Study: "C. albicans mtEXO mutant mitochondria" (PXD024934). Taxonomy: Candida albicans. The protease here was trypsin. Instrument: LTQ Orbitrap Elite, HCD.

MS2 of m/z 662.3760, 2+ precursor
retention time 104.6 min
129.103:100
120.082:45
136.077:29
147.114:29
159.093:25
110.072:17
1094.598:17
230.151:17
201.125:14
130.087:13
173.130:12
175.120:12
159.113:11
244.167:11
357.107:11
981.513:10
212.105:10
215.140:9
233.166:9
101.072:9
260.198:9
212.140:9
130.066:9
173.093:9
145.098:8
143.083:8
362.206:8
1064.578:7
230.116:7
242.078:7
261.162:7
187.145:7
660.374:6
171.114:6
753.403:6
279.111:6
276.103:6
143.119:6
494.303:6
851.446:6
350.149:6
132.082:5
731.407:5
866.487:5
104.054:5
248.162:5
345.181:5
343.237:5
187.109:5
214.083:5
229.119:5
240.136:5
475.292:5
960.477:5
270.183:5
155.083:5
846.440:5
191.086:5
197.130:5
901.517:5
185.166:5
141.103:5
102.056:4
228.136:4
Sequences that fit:
* TKLDLMQSFLK (99%)
PTMs: none
Error: +8.0 ppm
Share of listed intensity explained: 43%
Cleavages seen: 7 of 10
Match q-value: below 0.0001
Species: Candida albicans
Measured neutral mass: 1322.737 Da
Residues the ladder does not order: T1-K2, M6-Q7, S8-F9
Marked peaks:
147.114: y1
260.198: y2
494.303: y4
753.403: y6
866.487: y7
981.513: y8
1094.598: y9
230.151: b2
343.237: b3
129.103: y1-H2O
130.087: y1-NH3
212.140: b2-H2O
101.072: Imm-Q
104.054: Imm-M
120.082: Imm-F